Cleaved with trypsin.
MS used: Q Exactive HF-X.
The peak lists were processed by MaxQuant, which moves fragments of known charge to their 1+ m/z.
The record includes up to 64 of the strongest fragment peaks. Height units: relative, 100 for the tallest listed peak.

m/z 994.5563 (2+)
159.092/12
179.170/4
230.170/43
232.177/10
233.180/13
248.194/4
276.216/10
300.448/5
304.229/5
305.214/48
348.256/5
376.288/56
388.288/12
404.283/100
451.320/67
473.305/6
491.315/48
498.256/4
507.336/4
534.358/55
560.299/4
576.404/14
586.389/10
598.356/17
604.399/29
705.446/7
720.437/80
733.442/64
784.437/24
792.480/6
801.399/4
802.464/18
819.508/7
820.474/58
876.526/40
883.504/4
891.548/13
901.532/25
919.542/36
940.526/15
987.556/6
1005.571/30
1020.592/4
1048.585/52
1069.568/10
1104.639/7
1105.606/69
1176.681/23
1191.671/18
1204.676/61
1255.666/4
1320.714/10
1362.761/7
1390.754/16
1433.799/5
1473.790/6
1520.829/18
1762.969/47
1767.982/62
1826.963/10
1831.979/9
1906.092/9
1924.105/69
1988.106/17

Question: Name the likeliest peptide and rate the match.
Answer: [+304.2071]-VSLESVEGVWM[+15.9949]K[+304.2071]
Reliability: 99%

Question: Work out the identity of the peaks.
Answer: 451.320 [y(1)], 598.356 [y(2)], 784.437 [y(3)], 883.504 [y(4)], 940.526 [y(5)], 1069.568 [y(6)], 1255.666 [y(8)], 404.283 [b(1)], 491.315 [b(2)], 604.399 [b(3)], 733.442 [b(4)], 820.474 [b(5)], 919.542 [b(6)], 1048.585 [b(7)], 1105.606 [b(8)], 1204.676 [b(9)], 1390.754 [b(10)], 534.358 [y(2)-CH4SO], 720.437 [y(3)-CH4SO], 819.508 [y(4)-CH4SO], 876.526 [y(5)-CH4SO], 1005.571 [y(6)-CH4SO], 1104.639 [y(7)-CH4SO], 1191.671 [y(8)-CH4SO], 1320.714 [y(9)-CH4SO], 1433.799 [y(10)-CH4SO], 1520.829 [y(11)-CH4SO], 473.305 [b(2)-H2O], 586.389 [b(3)-H2O], 802.464 [b(5)-H2O], 901.532 [b(6)-H2O], 1473.790 [b(11)-CH4SO], 376.288 [a(1)], 576.404 [a(3)], 705.446 [a(4)], 792.480 [a(5)], 891.548 [a(6)], 1020.592 [a(7)], 1176.681 [a(9)], 1362.761 [a(10)], 1988.106 [p], 159.092 [immonium W], 305.214 [whole tag]

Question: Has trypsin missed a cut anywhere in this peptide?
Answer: Count: 0.

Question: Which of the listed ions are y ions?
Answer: y1, y2, y3, y4, y5, y6 and y8.

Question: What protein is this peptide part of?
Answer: Titin (TTN, Q8WZ42), residues 2379 to 2390.

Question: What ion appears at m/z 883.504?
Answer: That peak, m/z 883.504, is y(4): the last 4 residues (VWMK), charge 1+.